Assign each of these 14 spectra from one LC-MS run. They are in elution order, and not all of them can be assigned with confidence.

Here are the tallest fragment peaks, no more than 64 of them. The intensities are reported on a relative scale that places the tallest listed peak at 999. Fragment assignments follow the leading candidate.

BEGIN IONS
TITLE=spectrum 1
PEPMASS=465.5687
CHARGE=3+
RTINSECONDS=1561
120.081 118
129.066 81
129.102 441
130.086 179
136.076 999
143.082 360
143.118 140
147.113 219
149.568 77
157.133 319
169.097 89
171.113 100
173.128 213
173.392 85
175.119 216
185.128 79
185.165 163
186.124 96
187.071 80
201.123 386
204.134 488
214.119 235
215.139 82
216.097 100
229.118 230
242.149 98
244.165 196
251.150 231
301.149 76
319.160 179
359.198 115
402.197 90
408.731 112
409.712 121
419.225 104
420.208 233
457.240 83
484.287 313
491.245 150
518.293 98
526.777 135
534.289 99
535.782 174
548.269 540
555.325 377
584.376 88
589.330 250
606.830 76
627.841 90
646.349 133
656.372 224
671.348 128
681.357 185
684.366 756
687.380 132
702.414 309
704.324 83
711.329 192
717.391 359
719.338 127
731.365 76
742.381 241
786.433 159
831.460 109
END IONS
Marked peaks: 120.081 is b2-NH3++, 129.102 is y1-H2O, 130.086 is y1-NH3, 136.076 is immonium Y, 147.113 is y1, 186.124 is y2-H2O, 204.134 is y2, 301.149 is y3-H2O, 319.160 is y3, 402.197 is y4-H2O, 420.208 is y4, 484.287 is b4, 491.245 is y5, 548.269 is y6, 555.325 is b5, 656.372 is a6, 684.366 is b6, 711.329 is y7
Candidate sequences:
1) VRVD(+14.02)AEYGATDGK	more likely than not, 65%
2) VR(+14.02)VDAEYGATDGK	less likely, 25%

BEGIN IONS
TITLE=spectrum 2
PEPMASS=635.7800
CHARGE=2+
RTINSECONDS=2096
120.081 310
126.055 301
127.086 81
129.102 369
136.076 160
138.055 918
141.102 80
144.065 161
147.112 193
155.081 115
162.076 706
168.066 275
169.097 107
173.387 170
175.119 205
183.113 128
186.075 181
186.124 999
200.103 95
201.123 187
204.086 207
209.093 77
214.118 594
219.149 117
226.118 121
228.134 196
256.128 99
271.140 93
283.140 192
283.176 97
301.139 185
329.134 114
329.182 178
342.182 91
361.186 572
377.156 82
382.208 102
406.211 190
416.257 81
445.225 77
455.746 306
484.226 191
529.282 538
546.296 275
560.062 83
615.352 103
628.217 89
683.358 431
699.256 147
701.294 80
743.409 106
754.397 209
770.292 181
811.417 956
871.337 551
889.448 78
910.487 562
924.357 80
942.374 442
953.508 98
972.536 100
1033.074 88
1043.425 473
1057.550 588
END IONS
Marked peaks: 228.134 is b3, 329.182 is b4, 382.208 is b5-H2O, 628.217 is y6, 699.256 is y7, 770.292 is y8, 871.337 is y9, 942.374 is y10, 1043.425 is y11
Candidate sequences:
1) GAVTATAATAGDNE and a sodium ion in place of a proton (+21.982 Da), position not fixed by the fragments	about even, 40%

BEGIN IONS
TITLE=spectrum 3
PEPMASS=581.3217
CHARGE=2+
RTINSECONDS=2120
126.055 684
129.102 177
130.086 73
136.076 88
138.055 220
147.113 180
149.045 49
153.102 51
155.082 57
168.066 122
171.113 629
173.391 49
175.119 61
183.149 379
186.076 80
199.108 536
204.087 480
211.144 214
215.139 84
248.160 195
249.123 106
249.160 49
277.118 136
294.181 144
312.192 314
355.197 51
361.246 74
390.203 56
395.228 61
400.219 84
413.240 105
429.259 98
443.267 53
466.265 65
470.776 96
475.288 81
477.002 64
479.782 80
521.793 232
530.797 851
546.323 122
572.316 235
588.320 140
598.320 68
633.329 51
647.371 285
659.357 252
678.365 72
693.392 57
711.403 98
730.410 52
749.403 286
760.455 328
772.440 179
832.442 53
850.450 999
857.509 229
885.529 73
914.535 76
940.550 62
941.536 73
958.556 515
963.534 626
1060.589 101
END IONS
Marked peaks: 129.102 is y1-H2O, 130.086 is y1-NH3, 147.113 is y1, 171.113 is a2, 183.149 is internal PL-CO, 199.108 is b2, 211.144 is internal PL, 215.139 is internal LT, 248.160 is y2, 294.181 is b3-H2O, 312.192 is b3, 361.246 is y3, 395.228 is b4-H2O, 413.240 is b4, 466.265 is b5-H2O, 521.793 is y8-H2O++, 530.797 is y8++, 572.316 is prec-H2O++, 678.365 is y4, 749.403 is y5, 832.442 is y6-H2O, 850.450 is y6, 963.534 is y7, 1060.589 is y8
Candidate sequences:
1) TPLTAN(+203.08)ITK	highly likely, 90%
PTMs: an N-acetylhexosamine on N6; Monoisotopic mass: 1160.6289 Da; Error: -0.0 ppm; Backbone bonds with an ion: 8 of 8

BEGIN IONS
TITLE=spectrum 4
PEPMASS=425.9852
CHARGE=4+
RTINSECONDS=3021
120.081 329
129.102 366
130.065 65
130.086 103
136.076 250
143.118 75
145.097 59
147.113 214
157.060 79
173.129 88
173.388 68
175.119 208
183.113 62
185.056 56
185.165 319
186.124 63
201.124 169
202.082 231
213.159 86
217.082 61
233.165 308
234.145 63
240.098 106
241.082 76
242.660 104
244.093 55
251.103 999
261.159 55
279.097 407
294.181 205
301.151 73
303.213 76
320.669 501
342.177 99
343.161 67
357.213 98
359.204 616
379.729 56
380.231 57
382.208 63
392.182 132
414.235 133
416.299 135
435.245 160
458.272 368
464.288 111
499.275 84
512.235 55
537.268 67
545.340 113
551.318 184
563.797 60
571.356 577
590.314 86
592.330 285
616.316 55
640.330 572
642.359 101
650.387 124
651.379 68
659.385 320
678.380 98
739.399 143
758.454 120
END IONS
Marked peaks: no assignments
Candidate sequences: no confident match

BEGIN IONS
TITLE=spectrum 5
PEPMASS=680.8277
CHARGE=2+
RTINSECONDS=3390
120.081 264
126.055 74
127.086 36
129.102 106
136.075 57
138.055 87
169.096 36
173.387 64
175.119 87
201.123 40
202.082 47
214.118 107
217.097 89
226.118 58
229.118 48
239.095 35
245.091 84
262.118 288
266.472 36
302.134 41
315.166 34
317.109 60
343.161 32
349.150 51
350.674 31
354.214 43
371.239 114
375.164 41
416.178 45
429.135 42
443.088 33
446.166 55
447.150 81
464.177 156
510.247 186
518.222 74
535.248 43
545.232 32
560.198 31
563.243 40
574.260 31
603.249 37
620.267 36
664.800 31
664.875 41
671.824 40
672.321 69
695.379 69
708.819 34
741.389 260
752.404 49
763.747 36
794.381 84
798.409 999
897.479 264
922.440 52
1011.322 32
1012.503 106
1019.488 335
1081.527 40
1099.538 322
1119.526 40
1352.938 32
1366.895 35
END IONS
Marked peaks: 120.081 is immonium F, 175.119 is y1, 202.082 is internal NS, 245.091 is b2-NH3, 262.118 is b2, 302.134 is internal SDV, 317.109 is internal NSD, 349.150 is b3, 354.214 is y3-NH3, 371.239 is y3, 416.178 is internal NSDV, 446.166 is b4-H2O, 447.150 is b4-NH3, 464.177 is b4, 535.248 is a5, 545.232 is b5-H2O, 563.243 is b5, 620.267 is b6, 671.824 is prec-H2O++, 741.389 is y7, 798.409 is y8, 897.479 is y9, 1012.503 is y10, 1081.527 is y11-H2O, 1099.538 is y11
Candidate sequences:
1) FNSDVGPS(+27.99)GTPVR	about even, 50%
2) FNSDVGPSGT(+27.99)PVR	less likely, 35%

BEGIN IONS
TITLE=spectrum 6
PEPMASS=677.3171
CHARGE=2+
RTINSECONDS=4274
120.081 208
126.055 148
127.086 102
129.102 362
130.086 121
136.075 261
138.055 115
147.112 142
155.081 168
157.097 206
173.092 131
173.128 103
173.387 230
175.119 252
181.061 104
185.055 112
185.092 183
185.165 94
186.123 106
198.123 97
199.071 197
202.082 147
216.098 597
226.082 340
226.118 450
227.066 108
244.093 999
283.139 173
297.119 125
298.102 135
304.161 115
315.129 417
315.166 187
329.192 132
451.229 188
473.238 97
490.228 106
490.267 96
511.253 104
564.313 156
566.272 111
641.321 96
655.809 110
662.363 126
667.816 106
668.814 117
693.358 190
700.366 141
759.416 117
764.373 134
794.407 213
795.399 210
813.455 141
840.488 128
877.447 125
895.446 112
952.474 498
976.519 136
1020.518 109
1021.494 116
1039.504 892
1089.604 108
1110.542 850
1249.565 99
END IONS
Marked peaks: 120.081 is immonium F, 175.119 is y1, 216.098 is a2, 226.082 is b2-H2O, 227.066 is b2-NH3, 244.093 is b2, 297.119 is b3-H2O, 298.102 is b3-NH3, 304.161 is y2, 315.129 is b3, 451.229 is y3, 511.253 is y9-H2O++, 564.313 is y4, 693.358 is y5, 794.407 is y6, 877.447 is y7-H2O, 895.446 is y7, 952.474 is y8, 1021.494 is y9-H2O, 1039.504 is y9, 1110.542 is y10
Candidate sequences:
1) NEASGTTELFT(+27.99)R	highly likely, 90%
PTMs: formylation on T11; Monoisotopic mass: 1352.6208 Da; Error: -0.9 ppm; Backbone bonds with an ion: 10 of 11

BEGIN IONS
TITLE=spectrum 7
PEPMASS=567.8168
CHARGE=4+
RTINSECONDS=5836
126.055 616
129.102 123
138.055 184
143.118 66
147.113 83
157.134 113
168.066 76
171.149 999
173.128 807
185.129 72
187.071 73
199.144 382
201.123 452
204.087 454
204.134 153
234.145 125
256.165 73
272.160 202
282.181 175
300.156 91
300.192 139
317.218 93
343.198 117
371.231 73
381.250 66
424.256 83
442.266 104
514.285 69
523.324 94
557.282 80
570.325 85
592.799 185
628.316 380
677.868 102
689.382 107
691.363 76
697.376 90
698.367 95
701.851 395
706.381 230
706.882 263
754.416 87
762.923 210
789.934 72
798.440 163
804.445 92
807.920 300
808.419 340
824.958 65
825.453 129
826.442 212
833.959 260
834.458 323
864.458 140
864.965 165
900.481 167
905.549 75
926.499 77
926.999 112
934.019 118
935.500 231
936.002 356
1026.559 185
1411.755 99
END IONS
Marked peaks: no assignments
Candidate sequences: unidentified

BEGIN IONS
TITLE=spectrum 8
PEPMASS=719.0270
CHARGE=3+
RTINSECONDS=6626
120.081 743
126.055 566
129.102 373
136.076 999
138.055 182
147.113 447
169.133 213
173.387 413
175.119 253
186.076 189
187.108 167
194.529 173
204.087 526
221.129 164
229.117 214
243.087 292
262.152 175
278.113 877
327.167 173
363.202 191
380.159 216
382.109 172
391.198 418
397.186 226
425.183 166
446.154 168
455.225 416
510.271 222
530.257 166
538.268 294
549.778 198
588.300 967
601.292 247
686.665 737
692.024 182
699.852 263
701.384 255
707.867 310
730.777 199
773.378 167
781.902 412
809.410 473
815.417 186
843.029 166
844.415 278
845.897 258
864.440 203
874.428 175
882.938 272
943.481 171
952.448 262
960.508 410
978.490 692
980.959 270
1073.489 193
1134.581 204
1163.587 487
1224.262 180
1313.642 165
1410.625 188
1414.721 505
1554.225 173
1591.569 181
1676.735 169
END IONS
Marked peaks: no assignments
Candidate sequences: no confident match

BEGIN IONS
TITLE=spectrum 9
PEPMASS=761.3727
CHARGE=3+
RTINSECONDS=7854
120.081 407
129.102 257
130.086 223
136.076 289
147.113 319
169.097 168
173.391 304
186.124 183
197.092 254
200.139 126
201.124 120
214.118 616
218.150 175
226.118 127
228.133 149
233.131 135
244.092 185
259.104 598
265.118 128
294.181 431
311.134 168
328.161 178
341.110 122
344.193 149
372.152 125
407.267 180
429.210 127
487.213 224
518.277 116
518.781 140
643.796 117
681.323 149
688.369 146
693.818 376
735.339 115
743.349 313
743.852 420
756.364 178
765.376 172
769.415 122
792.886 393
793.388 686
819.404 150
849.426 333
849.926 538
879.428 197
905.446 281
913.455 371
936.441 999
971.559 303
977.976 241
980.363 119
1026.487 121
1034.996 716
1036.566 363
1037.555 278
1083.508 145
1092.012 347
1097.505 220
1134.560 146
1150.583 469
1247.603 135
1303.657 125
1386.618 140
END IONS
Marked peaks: no assignments
Candidate sequences: no confident match

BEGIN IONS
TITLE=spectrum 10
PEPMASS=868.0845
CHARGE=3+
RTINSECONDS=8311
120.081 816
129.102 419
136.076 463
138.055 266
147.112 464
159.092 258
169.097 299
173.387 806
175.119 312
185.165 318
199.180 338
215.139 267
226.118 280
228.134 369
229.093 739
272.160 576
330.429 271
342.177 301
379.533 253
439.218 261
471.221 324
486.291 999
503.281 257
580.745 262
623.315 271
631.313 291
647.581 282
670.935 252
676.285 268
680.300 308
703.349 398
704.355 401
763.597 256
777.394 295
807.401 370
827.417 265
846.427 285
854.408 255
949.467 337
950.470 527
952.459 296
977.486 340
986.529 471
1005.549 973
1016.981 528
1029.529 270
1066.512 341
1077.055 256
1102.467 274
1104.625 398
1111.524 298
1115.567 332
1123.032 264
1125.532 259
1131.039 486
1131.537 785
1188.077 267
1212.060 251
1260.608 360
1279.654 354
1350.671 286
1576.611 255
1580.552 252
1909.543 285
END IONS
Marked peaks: 120.081 is immonium F, 129.102 is y1-H2O, 147.112 is y1, 229.093 is b2, 342.177 is b3, 471.221 is b4, 503.281 is y9++, 952.459 is y17++, 1005.549 is y9, 1016.981 is y18++, 1066.512 is y19++, 1104.625 is y10, 1131.039 is y20++, 1131.537 is y20++ isotope
Candidate sequences:
1) NNLEVEDEEGSLFVGVDTIHVHK with a sodium ion in place of a proton (+21.982 Da); the site is not settled	about even, 40%

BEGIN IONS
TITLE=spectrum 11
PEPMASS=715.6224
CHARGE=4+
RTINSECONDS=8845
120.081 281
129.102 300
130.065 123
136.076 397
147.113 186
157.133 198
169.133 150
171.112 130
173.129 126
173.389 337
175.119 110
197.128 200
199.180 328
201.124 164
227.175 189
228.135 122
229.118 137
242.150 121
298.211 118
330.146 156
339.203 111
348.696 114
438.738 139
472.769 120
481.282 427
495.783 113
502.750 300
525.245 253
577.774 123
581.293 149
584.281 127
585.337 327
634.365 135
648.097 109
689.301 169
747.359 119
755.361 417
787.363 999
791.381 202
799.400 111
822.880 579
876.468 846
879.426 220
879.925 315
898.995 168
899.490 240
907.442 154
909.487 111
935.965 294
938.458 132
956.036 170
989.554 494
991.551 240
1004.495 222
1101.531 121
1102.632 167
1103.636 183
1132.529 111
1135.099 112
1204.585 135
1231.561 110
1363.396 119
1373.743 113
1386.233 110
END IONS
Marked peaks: 120.081 is immonium F, 129.102 is y1-H2O, 136.076 is immonium Y, 147.113 is y1, 169.133 is internal PV-CO, 171.112 is b2, 197.128 is internal PV, 199.180 is internal IL-CO, 227.175 is internal IL, 228.135 is internal GVA, 298.211 is internal LLA, 438.738 is b10++, 525.245 is y13+++, 581.293 is y5, 634.365 is b7, 689.301 is y11++, 755.361 is y13-CH4SO++, 787.363 is y13++, 822.880 is y14++, 876.468 is b10, 879.426 is y15++, 879.925 is y15++ isotope, 935.965 is y16++, 938.458 is y8, 989.554 is b11, 1101.531 is y9, 1102.632 is b12, 1103.636 is b12 isotope
Candidate sequences:
1) LGVAHGVANGILLAPVM(+15.99)EYNKDFTGEK	about even, 40%

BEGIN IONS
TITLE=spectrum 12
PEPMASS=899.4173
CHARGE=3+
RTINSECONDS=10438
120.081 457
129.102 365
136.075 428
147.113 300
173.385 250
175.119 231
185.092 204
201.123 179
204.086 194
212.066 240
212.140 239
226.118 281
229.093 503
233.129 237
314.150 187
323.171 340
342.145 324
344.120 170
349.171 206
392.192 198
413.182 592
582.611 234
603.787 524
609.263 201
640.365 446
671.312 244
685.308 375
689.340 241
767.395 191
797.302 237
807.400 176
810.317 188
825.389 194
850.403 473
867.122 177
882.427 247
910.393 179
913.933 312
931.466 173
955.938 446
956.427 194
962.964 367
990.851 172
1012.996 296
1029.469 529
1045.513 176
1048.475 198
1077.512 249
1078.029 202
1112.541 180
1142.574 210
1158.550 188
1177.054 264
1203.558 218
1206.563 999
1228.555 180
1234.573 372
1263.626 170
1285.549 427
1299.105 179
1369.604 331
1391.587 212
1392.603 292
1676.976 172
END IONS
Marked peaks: 129.102 is y1-H2O, 147.113 is y1, 212.066 is b2-NH3, 229.093 is b2, 344.120 is b3, 349.171 is y3, 962.964 is y19++, 1112.541 is y22++, 1177.054 is y23++, 1228.555 is y11, 1234.573 is y24++, 1369.604 is b14
Candidate sequences:
1) NNDEAEVVLAAAGDVPTQEIM(+15.99)AASDK and a sodium ion in place of a proton (+21.982 Da), position not fixed by the fragments	about even, 40%

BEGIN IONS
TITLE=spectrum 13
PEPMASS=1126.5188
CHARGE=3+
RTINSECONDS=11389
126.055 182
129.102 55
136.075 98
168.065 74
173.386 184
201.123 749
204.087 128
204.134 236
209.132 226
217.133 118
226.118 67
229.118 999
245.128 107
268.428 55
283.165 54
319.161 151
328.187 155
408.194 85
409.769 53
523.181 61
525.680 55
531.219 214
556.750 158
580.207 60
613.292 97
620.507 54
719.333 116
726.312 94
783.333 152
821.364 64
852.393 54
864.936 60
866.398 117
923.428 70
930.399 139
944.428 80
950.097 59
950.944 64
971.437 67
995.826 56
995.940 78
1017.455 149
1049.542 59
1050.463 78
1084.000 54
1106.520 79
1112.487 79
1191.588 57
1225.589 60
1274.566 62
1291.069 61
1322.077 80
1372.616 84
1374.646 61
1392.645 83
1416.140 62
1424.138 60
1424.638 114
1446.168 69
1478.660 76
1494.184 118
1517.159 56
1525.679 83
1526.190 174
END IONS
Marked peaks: 129.102 is y1-H2O, 136.075 is immonium Y, 201.123 is a2, 204.134 is y2, 217.133 is internal PF-CO, 229.118 is b2, 245.128 is internal PF, 319.161 is y3, 328.187 is b3, 408.194 is internal PFY, 523.181 is internal PM(+15.99)YD, 556.750 is y10-H2O++, 580.207 is internal PM(+15.99)YDG, 719.333 is y7-CH4SO, 726.312 is y6, 783.333 is y7, 821.364 is internal PFYFEH, 866.398 is y8-CH4SO, 930.399 is y8, 1017.455 is y25+++, 1274.566 is y12, 1322.077 is y22++, 1517.159 is y25-NH3++, 1525.679 is y25++, 1526.190 is y25++ isotope
Candidate sequences:
1) DIVPFYFEHGPHIFN(+203.08)SSGSIFGPM(+15.99)YDGK	less likely, 20%
2) DIVPFYFEHGPHIFNS(+203.08)SGSIFGPM(+15.99)YDGK	less likely, 10%

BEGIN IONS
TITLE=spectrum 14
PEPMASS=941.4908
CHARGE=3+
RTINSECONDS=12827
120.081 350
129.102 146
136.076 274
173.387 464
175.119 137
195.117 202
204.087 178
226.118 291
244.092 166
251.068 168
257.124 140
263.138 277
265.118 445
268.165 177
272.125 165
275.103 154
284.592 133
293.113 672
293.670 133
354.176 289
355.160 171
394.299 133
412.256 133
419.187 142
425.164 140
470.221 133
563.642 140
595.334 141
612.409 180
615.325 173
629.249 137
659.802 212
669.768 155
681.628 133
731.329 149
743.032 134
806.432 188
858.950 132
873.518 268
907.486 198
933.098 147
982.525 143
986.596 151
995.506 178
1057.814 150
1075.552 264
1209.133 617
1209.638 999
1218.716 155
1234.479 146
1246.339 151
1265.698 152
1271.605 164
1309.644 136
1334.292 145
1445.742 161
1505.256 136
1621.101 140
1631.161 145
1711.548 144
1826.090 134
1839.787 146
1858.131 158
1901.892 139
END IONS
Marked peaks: 120.081 is immonium F, 129.102 is y1-H2O, 136.076 is immonium Y, 244.092 is internal GEG, 265.118 is a2, 268.165 is internal PAV, 272.125 is internal EAA, 275.103 is b2-H2O, 293.113 is b2, 612.409 is y6, 806.432 is y25+++, 873.518 is y9, 982.525 is y20++, 986.596 is y10, 1075.552 is y22++, 1209.133 is y25++, 1209.638 is y25++ isotope, 1265.698 is y26++
Candidate sequences:
1) EYIPAVGEGIEEAAQSGILGGFPVLGVK and a sodium ion in place of a proton (+21.982 Da), position not fixed by the fragments	about even, 40%

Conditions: Experimental condition: organism: human gut microbiota; material: fecal microbes (stool). Digestion protease: trypsin. Instrument and fragmentation method: Orbitrap Fusion, HCD.